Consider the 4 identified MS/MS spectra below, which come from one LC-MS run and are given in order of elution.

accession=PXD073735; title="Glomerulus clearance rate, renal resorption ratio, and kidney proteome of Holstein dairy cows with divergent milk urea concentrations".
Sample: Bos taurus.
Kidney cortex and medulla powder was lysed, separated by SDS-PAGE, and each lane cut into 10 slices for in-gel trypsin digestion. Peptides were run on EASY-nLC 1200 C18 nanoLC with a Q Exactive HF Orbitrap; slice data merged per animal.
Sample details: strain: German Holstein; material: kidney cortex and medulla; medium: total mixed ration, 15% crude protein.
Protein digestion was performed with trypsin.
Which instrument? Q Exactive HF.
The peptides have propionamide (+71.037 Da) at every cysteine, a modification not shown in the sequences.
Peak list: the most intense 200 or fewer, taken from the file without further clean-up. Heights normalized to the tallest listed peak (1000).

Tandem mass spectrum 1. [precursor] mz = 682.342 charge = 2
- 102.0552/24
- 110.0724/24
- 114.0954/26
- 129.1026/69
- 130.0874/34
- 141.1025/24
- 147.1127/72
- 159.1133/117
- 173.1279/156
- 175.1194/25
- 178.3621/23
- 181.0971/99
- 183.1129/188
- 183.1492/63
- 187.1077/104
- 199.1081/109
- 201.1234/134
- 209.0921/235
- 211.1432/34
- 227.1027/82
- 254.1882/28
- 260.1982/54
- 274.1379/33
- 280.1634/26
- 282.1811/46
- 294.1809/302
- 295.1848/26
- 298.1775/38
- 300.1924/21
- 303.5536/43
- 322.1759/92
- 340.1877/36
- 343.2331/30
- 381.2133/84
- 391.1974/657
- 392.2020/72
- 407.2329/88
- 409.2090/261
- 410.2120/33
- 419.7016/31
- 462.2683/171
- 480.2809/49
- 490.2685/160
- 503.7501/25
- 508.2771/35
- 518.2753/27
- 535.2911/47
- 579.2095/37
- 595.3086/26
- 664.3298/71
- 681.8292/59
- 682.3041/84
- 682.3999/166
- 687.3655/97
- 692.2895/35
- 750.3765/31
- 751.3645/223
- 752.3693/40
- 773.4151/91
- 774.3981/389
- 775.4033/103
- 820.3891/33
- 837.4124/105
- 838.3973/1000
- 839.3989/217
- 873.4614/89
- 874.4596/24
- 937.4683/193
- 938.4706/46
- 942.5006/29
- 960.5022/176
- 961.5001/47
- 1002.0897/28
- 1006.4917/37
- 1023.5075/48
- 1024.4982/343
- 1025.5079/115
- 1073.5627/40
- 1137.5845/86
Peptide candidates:
- EPISVSSQ[Deamidated]QM[Oxidation]LK (prob. 95%)
Modified residues: deamidation on Q8 and oxidation on M10; From protein: Carbonic anhydrase 2 (CA2, P00921); Species: Bos taurus; Observed mass: 1362.669 Da
Ions assigned: 102.0552 = a1+, 129.1026 = y1-H2O+, 130.0874 = y1-NH3+, 147.1127 = y1+, 159.1133 = int SV-CO, 173.1279 = int IS-CO, 183.1129 = int IS-H2O, 183.1492 = int PI-CO, 187.1077 = int SV, 199.1081 = a2+, 201.1234 = int IS, 209.0921 = b2-H2O+, 211.1432 = int PI, 227.1027 = b2+, 260.1982 = y2+, 274.1379 = int SVS, 280.1634 = int PIS-H2O, 282.1811 = int ISV-H2O, 298.1775 = int PIS, 300.1924 = int ISV, 322.1759 = b3-H2O+, 340.1877 = b3+, 343.2331 = y3-CH4SO+, 407.2329 = y3+, 409.2090 = b4-H2O+, 410.2120 = b4-H2O+ 13C, 419.7016 = y7++, 503.7501 = y9-H2O++, 508.2771 = b5-H2O+, 535.2911 = y4+, 595.3086 = b6-H2O+, 664.3298 = y5+, 687.3655 = y6-CH4SO+, 751.3645 = y6+, 752.3693 = y6+ 13C, 774.3981 = y7-CH4SO+, 775.4033 = y7-CH4SO+ 13C, 820.3891 = y7-H2O+, 838.3973 = y7+, 839.3989 = y7+ 13C, 937.4683 = y8+, 938.4706 = y8+ 13C, 960.5022 = y9-CH4SO+, 961.5001 = y9-CH4SO+ 13C, 1006.4917 = y9-H2O+, 1024.4982 = y9+, 1025.5079 = y9+ 13C, 1137.5845 = y10+

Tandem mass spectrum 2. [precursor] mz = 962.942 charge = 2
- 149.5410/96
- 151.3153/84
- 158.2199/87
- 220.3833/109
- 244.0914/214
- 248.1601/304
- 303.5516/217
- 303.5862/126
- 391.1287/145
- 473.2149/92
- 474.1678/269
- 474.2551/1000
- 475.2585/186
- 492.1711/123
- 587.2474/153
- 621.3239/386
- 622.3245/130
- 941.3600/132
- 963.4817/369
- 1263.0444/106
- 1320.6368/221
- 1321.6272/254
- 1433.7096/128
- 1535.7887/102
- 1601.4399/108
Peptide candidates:
- DQM[Oxidation]TIEDLNEVFPETK (prob. 90%)
Modified residues: oxidation on M3; From protein: ATP synthase peripheral stalk subunit d, mitochondrial (ATP5PD, P13620); Species: Bos taurus; Observed mass: 1923.869 Da
Ions assigned: 244.0914 = b2+, 248.1601 = y2+, 391.1287 = b3+, 474.1678 = b4-H2O+, 474.2551 = y4+, 475.2585 = y4+ 13C, 492.1711 = b4+, 587.2474 = b5-H2O+, 621.3239 = y5+, 622.3245 = y5+ 13C, 1320.6368 = y11+, 1433.7096 = y12+

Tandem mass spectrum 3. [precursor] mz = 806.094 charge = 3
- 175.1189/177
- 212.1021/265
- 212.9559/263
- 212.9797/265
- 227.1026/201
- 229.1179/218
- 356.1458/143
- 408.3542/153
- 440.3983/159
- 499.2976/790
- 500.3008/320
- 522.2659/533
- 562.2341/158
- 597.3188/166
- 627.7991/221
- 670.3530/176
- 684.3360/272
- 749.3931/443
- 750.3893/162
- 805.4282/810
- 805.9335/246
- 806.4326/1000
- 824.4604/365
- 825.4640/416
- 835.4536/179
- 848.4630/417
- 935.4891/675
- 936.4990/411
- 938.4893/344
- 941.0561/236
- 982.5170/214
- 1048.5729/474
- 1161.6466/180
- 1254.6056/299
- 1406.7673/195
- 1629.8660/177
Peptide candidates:
- CPSADLKPEEILISVNIPYSR selected as M+1 (prob. 90%)
Modified residues: only the fixed ones; Observed mass: 2415.260 Da (M+1 peak)
Ions assigned: 175.1189 = y1+, 227.1026 = int PE, 229.1179 = int DL, 356.1458 = int PEE, 522.2659 = y4+, 627.7991 = b11++, 684.3360 = b12++, 749.3931 = y6+, 848.4630 = y7+, 935.4891 = y8+, 936.4990 = y8+ 13C, 938.4893 = b17-H2O++, 1048.5729 = y9+, 1161.6466 = y10+, 1254.6056 = b11+, 1629.8660 = y14+

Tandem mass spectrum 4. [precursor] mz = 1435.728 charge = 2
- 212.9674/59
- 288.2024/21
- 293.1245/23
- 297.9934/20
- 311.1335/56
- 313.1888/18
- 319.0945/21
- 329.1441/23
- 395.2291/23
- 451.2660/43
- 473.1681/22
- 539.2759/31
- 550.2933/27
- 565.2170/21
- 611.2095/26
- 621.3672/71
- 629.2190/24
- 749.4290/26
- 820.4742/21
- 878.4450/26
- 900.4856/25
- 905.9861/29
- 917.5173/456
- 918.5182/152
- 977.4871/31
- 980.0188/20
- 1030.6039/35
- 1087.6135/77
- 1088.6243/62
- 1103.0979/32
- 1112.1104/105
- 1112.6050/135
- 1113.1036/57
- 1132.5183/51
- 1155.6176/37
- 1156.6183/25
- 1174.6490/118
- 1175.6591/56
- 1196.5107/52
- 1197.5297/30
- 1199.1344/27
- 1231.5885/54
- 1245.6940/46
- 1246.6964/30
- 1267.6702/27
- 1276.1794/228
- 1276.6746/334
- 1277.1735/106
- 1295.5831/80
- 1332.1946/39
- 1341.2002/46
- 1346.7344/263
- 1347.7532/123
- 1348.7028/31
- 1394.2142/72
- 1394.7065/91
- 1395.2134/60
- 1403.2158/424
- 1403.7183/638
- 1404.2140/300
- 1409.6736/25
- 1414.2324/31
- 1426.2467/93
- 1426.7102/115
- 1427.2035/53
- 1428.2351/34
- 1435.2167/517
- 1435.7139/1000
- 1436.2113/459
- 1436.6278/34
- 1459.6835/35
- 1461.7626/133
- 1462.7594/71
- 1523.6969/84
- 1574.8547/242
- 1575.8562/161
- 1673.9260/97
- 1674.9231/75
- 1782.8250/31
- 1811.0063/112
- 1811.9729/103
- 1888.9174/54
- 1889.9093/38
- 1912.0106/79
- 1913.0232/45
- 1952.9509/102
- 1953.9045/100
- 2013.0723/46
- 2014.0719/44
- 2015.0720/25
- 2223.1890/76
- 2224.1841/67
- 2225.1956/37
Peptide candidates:
- GMEPGSSPLTTHVLDTASGLPAQGLYLR selected as M+2 (prob. 99%)
Modified residues: none; From protein: 5-hydroxyisourate hydrolase (URAH, A0A3Q1MKT2); Species: Bos taurus; Observed mass: 2869.441 Da (M+2 peak)
Ions assigned: 288.2024 = y2+, 329.1441 = int PGSS, 451.2660 = y3+, 550.2933 = int PLTTH, 621.3672 = y5+, 749.4290 = y6+, 820.4742 = y7+, 900.4856 = y8-NH3+, 905.9861 = y17++, 917.5173 = y8+, 918.5182 = y8+ 13C, 1030.6039 = y9+, 1087.6135 = y10+, 1088.6243 = y10+ 13C, 1103.0979 = y21-H2O++, 1112.1104 = y21++, 1112.6050 = y21++ 13C, 1113.1036 = y21++ 13C2, 1155.6176 = y22++, 1174.6490 = y11+, 1175.6591 = y11+ 13C, 1199.1344 = y23++, 1245.6940 = y12+, 1246.6964 = y12+ 13C, 1267.6702 = y25-NH3++, 1276.1794 = y25++, 1276.6746 = y25++ 13C, 1277.1735 = y25++ 13C2, 1332.1946 = y26-NH3++, 1346.7344 = y13+, 1426.2467 = precursor-NH3++, 1461.7626 = y14+, 1462.7594 = y14+ 13C, 1574.8547 = y15+, 1575.8562 = y15+ 13C, 1673.9260 = y16+, 1674.9231 = y16+ 13C, 1811.0063 = y17+, 1912.0106 = y18+, 1913.0232 = y18+ 13C, 2013.0723 = y19+, 2014.0719 = y19+ 13C, 2015.0720 = y19+ 13C2, 2223.1890 = y21+, 2224.1841 = y21+ 13C, 2225.1956 = y21+ 13C2